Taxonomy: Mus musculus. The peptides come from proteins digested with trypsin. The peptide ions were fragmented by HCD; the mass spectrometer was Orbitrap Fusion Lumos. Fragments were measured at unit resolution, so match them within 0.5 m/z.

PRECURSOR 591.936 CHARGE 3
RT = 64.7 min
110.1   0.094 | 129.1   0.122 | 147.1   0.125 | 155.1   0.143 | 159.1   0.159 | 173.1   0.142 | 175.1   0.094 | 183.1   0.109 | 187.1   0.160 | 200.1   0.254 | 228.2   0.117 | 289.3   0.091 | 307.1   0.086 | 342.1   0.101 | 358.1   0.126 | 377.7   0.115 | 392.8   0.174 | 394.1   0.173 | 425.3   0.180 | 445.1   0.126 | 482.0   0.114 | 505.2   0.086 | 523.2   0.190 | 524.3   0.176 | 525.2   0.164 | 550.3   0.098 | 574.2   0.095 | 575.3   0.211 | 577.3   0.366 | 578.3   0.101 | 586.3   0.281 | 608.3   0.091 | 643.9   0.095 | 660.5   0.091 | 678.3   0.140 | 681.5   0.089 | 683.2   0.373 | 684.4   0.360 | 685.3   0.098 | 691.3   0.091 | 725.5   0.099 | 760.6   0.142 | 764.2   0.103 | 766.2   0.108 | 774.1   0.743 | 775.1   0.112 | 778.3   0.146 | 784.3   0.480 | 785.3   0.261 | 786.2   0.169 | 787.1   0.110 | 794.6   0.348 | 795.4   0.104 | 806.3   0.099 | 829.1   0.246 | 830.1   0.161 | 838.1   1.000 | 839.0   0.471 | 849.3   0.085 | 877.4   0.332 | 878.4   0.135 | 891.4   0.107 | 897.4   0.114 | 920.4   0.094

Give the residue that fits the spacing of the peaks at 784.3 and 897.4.
It works out to 113.1, which fits leucine or isoleucine (L/I) (residue mass 113.1).

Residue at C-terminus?
Residue: lysine (K).

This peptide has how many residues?
15 residues long.

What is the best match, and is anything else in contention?
VSGYHYGLLTC[Carbamidomethyl]ESC[Carbamidomethyl]K
Confidence in the match: very strong
Next best: nothing close

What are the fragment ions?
{"147.1": "y1", "307.1": "y2", "394.1": "y3", "523.2": "y4", "683.2": "y5", "342.1": "y5(2+)", "784.3": "y6", "392.8": "y6(2+)", "897.4": "y7", "794.6": "y13(2+)", "838.1": "y14(2+)", "187.1": "b2", "764.2": "b7", "877.4": "b8", "691.3": "b12(2+)", "129.1": "y1-H2O", "725.5": "b13-H2O(2+)", "159.1": "a2", "110.1": "imm H", "785.3": "y6 M+1", "878.4": "b8 M+1"}

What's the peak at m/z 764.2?
m/z 764.2 = b7; the first 7 residues (VSGYHYG), charge 1+.